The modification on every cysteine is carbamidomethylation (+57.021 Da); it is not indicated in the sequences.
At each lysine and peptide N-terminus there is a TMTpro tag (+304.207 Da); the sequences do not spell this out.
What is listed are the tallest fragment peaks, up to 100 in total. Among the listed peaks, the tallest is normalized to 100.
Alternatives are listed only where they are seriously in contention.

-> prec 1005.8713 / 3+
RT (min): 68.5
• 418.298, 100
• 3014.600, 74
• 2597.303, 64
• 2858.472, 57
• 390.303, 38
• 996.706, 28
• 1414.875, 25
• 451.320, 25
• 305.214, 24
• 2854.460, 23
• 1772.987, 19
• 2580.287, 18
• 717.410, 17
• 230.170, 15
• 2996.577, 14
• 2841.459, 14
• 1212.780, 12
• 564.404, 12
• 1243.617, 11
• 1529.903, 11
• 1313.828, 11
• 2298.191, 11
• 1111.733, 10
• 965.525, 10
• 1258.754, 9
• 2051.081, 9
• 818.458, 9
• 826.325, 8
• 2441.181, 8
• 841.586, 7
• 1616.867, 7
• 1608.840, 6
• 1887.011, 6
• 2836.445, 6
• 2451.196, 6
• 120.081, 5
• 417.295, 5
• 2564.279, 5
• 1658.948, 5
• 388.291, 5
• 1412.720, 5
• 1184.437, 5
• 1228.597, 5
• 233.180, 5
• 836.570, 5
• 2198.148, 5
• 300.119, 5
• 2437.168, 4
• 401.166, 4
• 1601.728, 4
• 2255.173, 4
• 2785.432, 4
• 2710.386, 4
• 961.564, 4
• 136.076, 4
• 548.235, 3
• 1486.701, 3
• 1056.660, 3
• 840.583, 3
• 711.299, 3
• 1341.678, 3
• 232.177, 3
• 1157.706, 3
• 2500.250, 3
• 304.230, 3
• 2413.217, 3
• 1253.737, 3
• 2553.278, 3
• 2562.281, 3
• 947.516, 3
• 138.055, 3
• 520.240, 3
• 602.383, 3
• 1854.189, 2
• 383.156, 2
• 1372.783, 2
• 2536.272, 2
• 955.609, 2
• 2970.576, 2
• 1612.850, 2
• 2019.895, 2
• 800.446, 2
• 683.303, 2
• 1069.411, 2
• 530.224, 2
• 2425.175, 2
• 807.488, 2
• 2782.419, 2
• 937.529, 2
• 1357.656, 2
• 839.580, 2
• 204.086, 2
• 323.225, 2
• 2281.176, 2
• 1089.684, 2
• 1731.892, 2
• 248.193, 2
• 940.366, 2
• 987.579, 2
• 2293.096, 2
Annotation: 451.32 y1, 564.40 y2, 996.71 y3, 1111.73 y4, 1212.78 y5, 1313.83 y6, 1414.88 y7, 1529.90 y8, 1658.95 y9, 1772.99 y10, 2051.08 y12, 2198.15 y13, 418.30 b1, 602.38 b3, 717.41 b4, 818.46 b5, 965.53 b6, 1243.62 b8, 1357.66 b9, 1486.70 b10, 1601.73 b11, 2019.90 b15, 2281.18 y14-18, 2580.29 y17-18, 800.45 b5-18, 947.52 b6-18, 390.30 a1, 937.53 a6, 300.12 PSD internal, 401.17 PSDT internal, 548.24 PSDTF internal, 711.30 PSDTFY internal, 120.08 imm F, 136.08 imm Y, 305.21 intact tag
Peptide call: IPSDTFYDNEDTTTDKLK (almost certain)
Modified residues: only the fixed ones
Monoisotopic mass: 3014.5906 Da
Error: +0.5 ppm
Bonds covered: 15 of 17
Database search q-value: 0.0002
Neutral mass: 3014.592 Da
Residues the ladder does not order: P2-S3, Y7-D8

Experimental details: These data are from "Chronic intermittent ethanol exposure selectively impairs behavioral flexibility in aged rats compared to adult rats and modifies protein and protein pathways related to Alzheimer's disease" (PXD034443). The sample is from Rattus norvegicus. Experimental condition: material: hippocampus; time: young adult (8 weeks old at start); tmt mix: ethanol gavage and water gavage rats; fraction: 23. Protease for the digest: trypsin. The instrument used was Q Exactive HF.